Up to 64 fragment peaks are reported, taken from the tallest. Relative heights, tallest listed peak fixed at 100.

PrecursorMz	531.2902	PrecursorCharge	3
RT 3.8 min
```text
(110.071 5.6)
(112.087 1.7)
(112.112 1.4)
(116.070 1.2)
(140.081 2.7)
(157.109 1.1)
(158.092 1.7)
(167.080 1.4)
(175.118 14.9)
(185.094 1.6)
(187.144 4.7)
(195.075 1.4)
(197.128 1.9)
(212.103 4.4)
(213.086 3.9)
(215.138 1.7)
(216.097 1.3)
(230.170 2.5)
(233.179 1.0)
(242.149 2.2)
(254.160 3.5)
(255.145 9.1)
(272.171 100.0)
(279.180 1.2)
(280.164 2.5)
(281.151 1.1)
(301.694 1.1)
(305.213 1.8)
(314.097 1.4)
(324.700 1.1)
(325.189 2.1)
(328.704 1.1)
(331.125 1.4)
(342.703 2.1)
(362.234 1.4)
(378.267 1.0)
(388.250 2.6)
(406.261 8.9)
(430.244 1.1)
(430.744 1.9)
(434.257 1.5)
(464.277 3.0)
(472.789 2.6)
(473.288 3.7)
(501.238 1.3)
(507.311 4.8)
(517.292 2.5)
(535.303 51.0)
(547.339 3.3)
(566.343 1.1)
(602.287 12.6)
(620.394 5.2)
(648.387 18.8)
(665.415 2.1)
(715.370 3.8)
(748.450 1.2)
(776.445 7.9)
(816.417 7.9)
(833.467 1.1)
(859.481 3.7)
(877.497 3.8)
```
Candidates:
- (tmtpro)-TELQTITNDPR (99%)
Chemical formula: C61[13C]7H115N17[15N]2O24 | Calculated monoisotopic mass: 1590.8538 Da | Error: -3.1 ppm | Share of listed intensity explained: 83% | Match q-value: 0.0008 | Protein match: Collagen alpha-3(VI) chain (COL6A3, P12111) | Protein's organism: Homo sapiens | Precursor neutral mass: 1590.849 Da
Peaks accounted for:
```text
(110.071 5.6) "none"
(112.087 1.7) "imm R-NH3"
(112.112 1.4) "none"
(116.070 1.2) "none"
(140.081 2.7) "none"
(157.109 1.1) "y(1)-H2O+"
(158.092 1.7) "y(1)-NH3+"
(167.080 1.4) "none"
(175.118 14.9) "y(1)+"
(185.094 1.6) "y(3)-H2O++"
(187.144 4.7) "internal TI-CO"
(195.075 1.4) "none"
(197.128 1.9) "internal TI-H2O"
(212.103 4.4) "none"
(213.086 3.9) "internal DP"
(215.138 1.7) "internal TI"
(216.097 1.3) "internal TN"
(230.170 2.5) "none"
(233.179 1.0) "none"
(242.149 2.2) "internal LQ"
(254.160 3.5) "y(2)-H2O+"
(255.145 9.1) "y(2)-NH3+"
(272.171 100.0) "y(2)+"
(279.180 1.2) "none"
(280.164 2.5) "none"
(281.151 1.1) "none"
(301.694 1.1) "none"
(305.213 1.8) "whole tag"
(314.097 1.4) "none"
(324.700 1.1) "none"
(325.189 2.1) "none"
(328.704 1.1) "none"
(331.125 1.4) "internal TND"
(342.703 2.1) "none"
(362.234 1.4) "none"
(378.267 1.0) "a(1)+"
(388.250 2.6) "none"
(406.261 8.9) "b(1)+"
(430.244 1.1) "none"
(430.744 1.9) "none"
(434.257 1.5) "none"
(464.277 3.0) "none"
(472.789 2.6) "none"
(473.288 3.7) "none"
(501.238 1.3) "y(4)+"
(507.311 4.8) "a(2)+"
(517.292 2.5) "b(2)-H2O+"
(535.303 51.0) "b(2)+"
(547.339 3.3) "none"
(566.343 1.1) "none"
(602.287 12.6) "y(5)+"
(620.394 5.2) "a(3)+"
(648.387 18.8) "b(3)+"
(665.415 2.1) "none"
(715.370 3.8) "y(6)+"
(748.450 1.2) "a(4)+"
(776.445 7.9) "b(4)+"
(816.417 7.9) "y(7)+"
(833.467 1.1) "none"
(859.481 3.7) "b(5)-H2O+"
(877.497 3.8) "b(5)+"
```

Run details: Sample from Homo sapiens. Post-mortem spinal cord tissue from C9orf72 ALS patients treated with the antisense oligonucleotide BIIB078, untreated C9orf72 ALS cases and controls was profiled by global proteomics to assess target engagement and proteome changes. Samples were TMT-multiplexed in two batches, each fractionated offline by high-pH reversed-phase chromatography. Experimental condition: run type: fraction series; material: spinal cord tissue; extract: high-pH reversed-phase peptide fraction; fraction: 55. Proteins were proteolysed with trypsin. Which instrument and fragmentation? Orbitrap Astral and HCD.